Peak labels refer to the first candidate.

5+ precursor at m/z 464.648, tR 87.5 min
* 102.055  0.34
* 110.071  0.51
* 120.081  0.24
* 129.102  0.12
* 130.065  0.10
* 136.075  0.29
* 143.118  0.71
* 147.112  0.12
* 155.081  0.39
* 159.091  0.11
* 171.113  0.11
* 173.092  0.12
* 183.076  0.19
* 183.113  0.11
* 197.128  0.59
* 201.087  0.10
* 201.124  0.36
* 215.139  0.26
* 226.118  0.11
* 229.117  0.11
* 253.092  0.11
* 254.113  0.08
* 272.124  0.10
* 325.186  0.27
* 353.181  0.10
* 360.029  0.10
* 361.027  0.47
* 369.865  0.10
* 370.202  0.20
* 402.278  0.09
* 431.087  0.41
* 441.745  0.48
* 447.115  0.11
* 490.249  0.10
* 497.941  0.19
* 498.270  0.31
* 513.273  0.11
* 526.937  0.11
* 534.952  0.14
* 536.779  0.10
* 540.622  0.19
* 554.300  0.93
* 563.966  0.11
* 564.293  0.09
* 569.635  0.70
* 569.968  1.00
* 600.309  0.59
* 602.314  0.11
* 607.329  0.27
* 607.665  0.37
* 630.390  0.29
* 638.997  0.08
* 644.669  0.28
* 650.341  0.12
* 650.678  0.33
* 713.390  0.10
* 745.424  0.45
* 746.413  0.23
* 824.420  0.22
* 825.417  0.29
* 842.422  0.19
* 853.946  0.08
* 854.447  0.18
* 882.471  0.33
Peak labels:
147.112 y1
402.278 y3
630.390 y5
745.424 y6
882.471 y7
441.745 y7^2+
554.300 y9^2+
369.865 y9^3+
746.413 y12^2+
497.941 y12^3+
540.622 y13^3+
853.946 y14^2+
569.635 y14^3+
607.329 y15^3+
650.341 y16^3+
201.087 b2
272.124 b3
129.102 y1-H2O
183.076 b2-H2O
254.113 b3-H2O
353.181 b4-H2O
102.055 a1
173.092 a2
513.273 int QLRD
110.071 Imm-H
569.968 y14^3+ iso1
607.665 y15^3+ iso1
Candidates:
1. EAAVELSQLRDPQHDLDRVK [firm]
Modified residues: none
Molecular formula: C98H163N31O34
Calculated mass: 2318.1979 Da
Explained intensity: 48%
Observed mass: 2318.204 Da

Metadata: Origin (species): Homo sapiens. Recorded for this sample: method: Q Exactive, LC-MS/MS. Fragmentation used: HCD.